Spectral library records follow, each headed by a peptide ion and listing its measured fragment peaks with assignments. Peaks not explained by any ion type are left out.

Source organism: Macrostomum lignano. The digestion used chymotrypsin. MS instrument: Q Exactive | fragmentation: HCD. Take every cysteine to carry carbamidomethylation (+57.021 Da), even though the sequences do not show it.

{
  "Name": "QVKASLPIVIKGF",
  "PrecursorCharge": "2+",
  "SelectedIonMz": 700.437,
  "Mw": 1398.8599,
  "peak_list": [
  {"mz": 101.071, "intensity": 653, "ann": "a1"},
  {"mz": 120.081, "intensity": 1803, "ann": "immonium F"},
  {"mz": 166.087, "intensity": 1168, "ann": "y1"},
  {"mz": 183.149, "intensity": 1325, "ann": "int LP-CO"},
  {"mz": 186.124, "intensity": 972, "ann": "int KG"},
  {"mz": 200.139, "intensity": 5161, "ann": "a2"},
  {"mz": 210.124, "intensity": 1935, "ann": "b2-H2O"},
  {"mz": 211.144, "intensity": 1491, "ann": "int LP"},
  {"mz": 223.107, "intensity": 621, "ann": "y2"},
  {"mz": 228.134, "intensity": 1623, "ann": "b2"},
  {"mz": 228.170, "intensity": 391, "ann": "int VK"},
  {"mz": 242.186, "intensity": 4826, "ann": "int IK"},
  {"mz": 310.212, "intensity": 3489, "ann": "int PIV"},
  {"mz": 338.219, "intensity": 1033, "ann": "b3-H2O"},
  {"mz": 351.203, "intensity": 10000, "ann": "y3"},
  {"mz": 353.716, "intensity": 920, "ann": "b7-H2O²⁺"},
  {"mz": 362.722, "intensity": 2062, "ann": "b7²⁺"},
  {"mz": 400.256, "intensity": 969, "ann": "int KASL"},
  {"mz": 409.256, "intensity": 607, "ann": "b4-H2O"},
  {"mz": 410.235, "intensity": 1269, "ann": "b4-NH3"},
  {"mz": 419.264, "intensity": 715, "ann": "b8²⁺"},
  {"mz": 423.297, "intensity": 1921, "ann": "int LPIV"},
  {"mz": 427.267, "intensity": 812, "ann": "b4"},
  {"mz": 459.793, "intensity": 732, "ann": "b9-H2O²⁺"},
  {"mz": 464.287, "intensity": 2354, "ann": "y4"},
  {"mz": 563.356, "intensity": 1236, "ann": "y5"},
  {"mz": 586.873, "intensity": 595, "ann": "y11²⁺"},
  {"mz": 609.371, "intensity": 1560, "ann": "b6-H2O"},
  {"mz": 610.355, "intensity": 630, "ann": "b6-NH3"},
  {"mz": 627.383, "intensity": 775, "ann": "b6"},
  {"mz": 691.432, "intensity": 941, "ann": "parent-H2O²⁺"},
  {"mz": 773.492, "intensity": 1548, "ann": "y7"},
  {"mz": 819.507, "intensity": 693, "ann": "b8-H2O"},
  {"mz": 820.496, "intensity": 1003, "ann": "b8-NH3"},
  {"mz": 837.517, "intensity": 1169, "ann": "b8"},
  {"mz": 918.573, "intensity": 1786, "ann": "b9-H2O"},
  {"mz": 919.563, "intensity": 1224, "ann": "b9-NH3"},
  {"mz": 936.588, "intensity": 951, "ann": "b9"},
  {"mz": 1031.668, "intensity": 1084, "ann": "b10-H2O"}
]
}
Match confidence: almost certain

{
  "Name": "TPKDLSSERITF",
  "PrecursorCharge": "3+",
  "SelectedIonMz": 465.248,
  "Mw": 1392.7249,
  "peak_list": [
  {"mz": 102.055, "intensity": 252, "ann": "immonium E"},
  {"mz": 120.081, "intensity": 10000, "ann": "immonium F"},
  {"mz": 166.086, "intensity": 5063, "ann": "y1"},
  {"mz": 171.113, "intensity": 1359, "ann": "a2"},
  {"mz": 199.108, "intensity": 623, "ann": "b2"},
  {"mz": 217.082, "intensity": 249, "ann": "int SE"},
  {"mz": 226.155, "intensity": 1218, "ann": "int PK"},
  {"mz": 244.129, "intensity": 270, "ann": "int KD"},
  {"mz": 249.123, "intensity": 212, "ann": "y2-H2O"},
  {"mz": 267.134, "intensity": 948, "ann": "y2"},
  {"mz": 309.192, "intensity": 364, "ann": "b3-H2O"},
  {"mz": 312.671, "intensity": 232, "ann": "b6-H2O²⁺"},
  {"mz": 327.203, "intensity": 329, "ann": "b3"},
  {"mz": 341.182, "intensity": 659, "ann": "int PKD"},
  {"mz": 373.183, "intensity": 498, "ann": "int SER"},
  {"mz": 424.219, "intensity": 265, "ann": "b4-H2O"},
  {"mz": 442.229, "intensity": 828, "ann": "b4"},
  {"mz": 454.266, "intensity": 224, "ann": "int PKDL"},
  {"mz": 498.759, "intensity": 327, "ann": "b9-H2O²⁺"},
  {"mz": 500.285, "intensity": 283, "ann": "int ERIT"},
  {"mz": 507.764, "intensity": 1310, "ann": "b9²⁺"},
  {"mz": 536.320, "intensity": 919, "ann": "y4"},
  {"mz": 555.312, "intensity": 842, "ann": "b5"},
  {"mz": 564.308, "intensity": 394, "ann": "b10²⁺"},
  {"mz": 598.318, "intensity": 246, "ann": "y10²⁺"},
  {"mz": 605.826, "intensity": 222, "ann": "b11-H2O²⁺"},
  {"mz": 647.350, "intensity": 361, "ann": "y5-H2O"},
  {"mz": 665.362, "intensity": 1154, "ann": "y5"},
  {"mz": 734.382, "intensity": 345, "ann": "y6-H2O"},
  {"mz": 752.393, "intensity": 2200, "ann": "y6"},
  {"mz": 821.410, "intensity": 214, "ann": "y7-H2O"},
  {"mz": 839.424, "intensity": 507, "ann": "y7"},
  {"mz": 1067.530, "intensity": 235, "ann": "y9"}
]
}
Match confidence: almost certain